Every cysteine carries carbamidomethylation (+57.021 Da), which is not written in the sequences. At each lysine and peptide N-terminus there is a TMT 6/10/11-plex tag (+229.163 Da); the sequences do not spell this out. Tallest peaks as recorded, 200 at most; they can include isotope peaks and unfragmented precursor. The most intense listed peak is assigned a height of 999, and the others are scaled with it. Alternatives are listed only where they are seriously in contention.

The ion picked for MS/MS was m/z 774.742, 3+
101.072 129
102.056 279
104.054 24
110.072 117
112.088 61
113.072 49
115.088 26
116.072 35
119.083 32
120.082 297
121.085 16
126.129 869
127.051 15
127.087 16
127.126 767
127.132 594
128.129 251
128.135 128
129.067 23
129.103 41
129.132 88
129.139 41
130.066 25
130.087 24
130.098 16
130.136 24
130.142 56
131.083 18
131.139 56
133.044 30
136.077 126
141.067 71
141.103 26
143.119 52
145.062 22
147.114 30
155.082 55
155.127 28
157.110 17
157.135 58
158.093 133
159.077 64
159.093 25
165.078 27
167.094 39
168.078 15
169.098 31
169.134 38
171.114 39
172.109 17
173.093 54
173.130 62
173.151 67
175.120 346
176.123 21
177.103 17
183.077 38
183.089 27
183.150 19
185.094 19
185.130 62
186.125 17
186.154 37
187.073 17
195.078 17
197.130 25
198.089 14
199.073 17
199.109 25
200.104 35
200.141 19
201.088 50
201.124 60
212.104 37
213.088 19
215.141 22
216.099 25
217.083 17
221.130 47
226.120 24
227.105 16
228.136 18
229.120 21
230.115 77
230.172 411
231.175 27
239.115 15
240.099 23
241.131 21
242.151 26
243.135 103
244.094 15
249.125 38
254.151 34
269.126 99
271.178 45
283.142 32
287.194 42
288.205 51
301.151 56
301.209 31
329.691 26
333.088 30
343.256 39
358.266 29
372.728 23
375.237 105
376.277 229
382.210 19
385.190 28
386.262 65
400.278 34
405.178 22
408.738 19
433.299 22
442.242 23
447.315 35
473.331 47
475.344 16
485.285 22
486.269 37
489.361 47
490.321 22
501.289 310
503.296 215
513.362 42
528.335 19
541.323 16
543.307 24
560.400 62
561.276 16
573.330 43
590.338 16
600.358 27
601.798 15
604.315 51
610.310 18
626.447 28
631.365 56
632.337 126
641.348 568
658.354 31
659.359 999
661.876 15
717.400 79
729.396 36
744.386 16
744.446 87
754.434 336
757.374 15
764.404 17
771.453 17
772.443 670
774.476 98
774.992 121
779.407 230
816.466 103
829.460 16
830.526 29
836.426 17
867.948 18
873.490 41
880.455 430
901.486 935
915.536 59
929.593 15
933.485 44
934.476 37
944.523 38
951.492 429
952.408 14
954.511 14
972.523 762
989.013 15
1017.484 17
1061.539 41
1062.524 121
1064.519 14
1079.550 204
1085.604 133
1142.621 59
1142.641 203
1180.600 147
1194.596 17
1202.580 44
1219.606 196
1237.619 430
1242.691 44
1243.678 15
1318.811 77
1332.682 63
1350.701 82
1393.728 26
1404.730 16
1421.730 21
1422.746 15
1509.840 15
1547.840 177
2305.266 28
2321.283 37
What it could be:
1. GVDASIEALGTQATFEQSLR, probability 0.99
Modified residues: only the fixed ones
Calculated mass: 2321.2066 Da
Explained intensity: 77%
Bonds covered: 18 of 19
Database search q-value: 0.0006
Protein: Alcohol dehydrogenase (adh, Q0KDL6)
Species: Cupriavidus necator
Neutral mass: 2321.204 Da
Stretches of unproven order: A4-S5
Fragment matches:
659.359: b5
901.486: b7
126.129: tag reporter
127.126: tag reporter
972.523: b8
772.443: b6
127.132: tag reporter
641.348: b5-H2O
1237.619: y11
880.455: y7
951.492: y8
230.172: whole tag
175.120: y1
754.434: b6-H2O
501.289: b3
120.082: immonium F
102.056: immonium E
128.129: tag reporter
779.407: y6
503.296: y4
1079.550: y9
1219.606: y11-H2O
1180.600: y10
158.093: y1-NH3
1085.604: b9
101.072: immonium Q
128.135: tag reporter
632.337: y5
1062.524: y9-NH3
375.237: y3
243.135: int(IE)
129.132: tag reporter
744.446: a6
1350.701: y12
230.115: int(TQ)
141.067: int(AS-H2O)
386.262: b2
159.077: int(AS)
185.130: int(AL)
173.130: int(SI-CO)
112.088: immonium R-NH3
201.124: int(SI)
1142.621: b10
157.135: int(AL-CO)
301.151: int(TQA)
131.139: tag reporter
130.142: tag reporter
631.365: a5
155.082: int(AT-H2O)
173.093: int(AT)
143.119: int(LG-CO)
288.205: y2
201.088: int(EA)
221.130: int(TF-CO)
271.178: y2-NH3
933.485: y8-H2O
287.194: b1
1061.539: y9-H2O
873.490: a7
129.139: tag reporter
171.114: int(LG)
249.125: int(TF)
183.077: int(EA-H2O)
944.523: a8
212.104: int(TQ-H2O)
486.269: y4-NH3
200.104: int(QA)
283.142: int(TQA-H2O)
358.266: a2
231.175: whole tag iso1
242.151: int(ALG)
216.099: int(QS)
130.136: tag reporter
405.178: int(FEQ)
215.141: int(IE-CO)
485.285: y4-H2O
176.123: y1 iso1
610.310: y11-H2O²⁺
131.083: int(AS-CO)
157.110: y1-H2O
187.073: int(DA)
172.109: int(QA-CO)
121.085: immonium F iso1
1243.678: b11
954.511: b8-H2O
198.089: int(QS-H2O)

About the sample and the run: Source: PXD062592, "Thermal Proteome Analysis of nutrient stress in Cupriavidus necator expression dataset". The sample material stems from Cupriavidus necator H16. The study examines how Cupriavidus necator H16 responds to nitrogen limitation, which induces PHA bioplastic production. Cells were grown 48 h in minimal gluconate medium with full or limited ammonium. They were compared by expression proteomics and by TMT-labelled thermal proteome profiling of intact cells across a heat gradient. The sample: strain: H16; material: cells. Proteolysis: trypsin. The mass spectrometer used for acquisition was Q Exactive. Peaks come from MaxQuant's processed lists, in which most multiply charged fragments are given as 1+.